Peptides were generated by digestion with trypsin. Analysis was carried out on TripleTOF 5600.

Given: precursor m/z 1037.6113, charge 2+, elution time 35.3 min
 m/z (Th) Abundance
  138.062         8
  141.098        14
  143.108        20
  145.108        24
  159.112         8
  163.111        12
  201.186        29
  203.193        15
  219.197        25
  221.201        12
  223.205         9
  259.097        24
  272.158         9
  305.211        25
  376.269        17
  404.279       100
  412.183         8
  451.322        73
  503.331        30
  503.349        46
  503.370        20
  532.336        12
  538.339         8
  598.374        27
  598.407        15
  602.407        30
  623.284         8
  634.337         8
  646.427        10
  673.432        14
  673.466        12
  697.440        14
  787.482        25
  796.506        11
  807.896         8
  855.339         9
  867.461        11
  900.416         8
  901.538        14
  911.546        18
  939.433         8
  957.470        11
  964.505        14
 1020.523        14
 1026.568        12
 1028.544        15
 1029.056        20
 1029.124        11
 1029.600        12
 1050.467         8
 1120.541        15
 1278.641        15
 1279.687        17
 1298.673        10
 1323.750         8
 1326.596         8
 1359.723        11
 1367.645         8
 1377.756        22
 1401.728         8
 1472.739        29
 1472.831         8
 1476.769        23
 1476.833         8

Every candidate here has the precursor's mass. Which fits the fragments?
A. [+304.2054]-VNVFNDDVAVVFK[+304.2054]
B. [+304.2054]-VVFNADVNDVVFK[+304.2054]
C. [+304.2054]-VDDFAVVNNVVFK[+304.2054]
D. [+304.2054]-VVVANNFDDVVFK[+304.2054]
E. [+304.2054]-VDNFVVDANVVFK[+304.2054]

Answer: D
In terms of matched b and y ions, the counts are 4 for A, 6 for B, 5 for C, 12 for D and 4 for E.

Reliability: high, 99%
Peak identities:
- 404.279: b1
- 451.322: y1
- 503.349: b2
- 602.407: b3
- 305.211: tag ion
- 787.482: b5
- 1377.756: b10
- 911.546: y5
- 1278.641: b9
- 901.538: b6
- 1026.568: y6
- 673.466: b4
- 1359.723: b10-H2O
- 1401.728: y9